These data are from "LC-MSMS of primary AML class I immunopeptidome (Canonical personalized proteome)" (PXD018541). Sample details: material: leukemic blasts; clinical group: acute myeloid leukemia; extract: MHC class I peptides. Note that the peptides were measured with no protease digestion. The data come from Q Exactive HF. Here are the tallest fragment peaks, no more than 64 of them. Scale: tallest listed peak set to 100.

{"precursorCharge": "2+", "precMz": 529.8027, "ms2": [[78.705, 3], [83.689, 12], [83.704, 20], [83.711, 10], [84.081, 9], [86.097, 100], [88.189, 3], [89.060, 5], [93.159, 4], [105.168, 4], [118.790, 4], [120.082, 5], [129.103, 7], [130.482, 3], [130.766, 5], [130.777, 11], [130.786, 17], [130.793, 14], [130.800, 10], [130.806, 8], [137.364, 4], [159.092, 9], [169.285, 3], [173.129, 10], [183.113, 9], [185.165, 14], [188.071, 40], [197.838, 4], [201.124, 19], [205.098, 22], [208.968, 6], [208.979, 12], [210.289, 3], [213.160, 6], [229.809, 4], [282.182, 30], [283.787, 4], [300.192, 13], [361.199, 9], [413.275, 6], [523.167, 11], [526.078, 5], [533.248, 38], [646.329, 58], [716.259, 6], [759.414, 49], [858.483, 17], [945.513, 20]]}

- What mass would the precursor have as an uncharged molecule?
  In daltons, 1057.591, from (m/z − 1.00728) × 2.

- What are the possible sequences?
  ISVILGDRW [99%]

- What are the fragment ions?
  [(86.097, "imm(L/I)"), (159.092, "imm(W)"), (173.129, "a(2)"), (183.113, "b(2)-H2O"), (185.165, "VI-CO internal"), (201.124, "b(2)"), (205.098, "y(1)"), (213.160, "VI internal"), (282.182, "b(3)-H2O"), (300.192, "b(3)"), (361.199, "y(2)"), (413.275, "b(4)"), (533.248, "y(4)"), (646.329, "y(5)"), (759.414, "y(6)"), (858.483, "y(7)"), (945.513, "y(8)")]

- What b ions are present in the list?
  b2, b3 and b4.

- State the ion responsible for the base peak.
  At m/z 86.097: imm(L/I), corresponding to the immonium ion of leucine or isoleucine.

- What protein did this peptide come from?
  HMG box-containing protein 1 (HBP1, O60381), residues 464 to 472.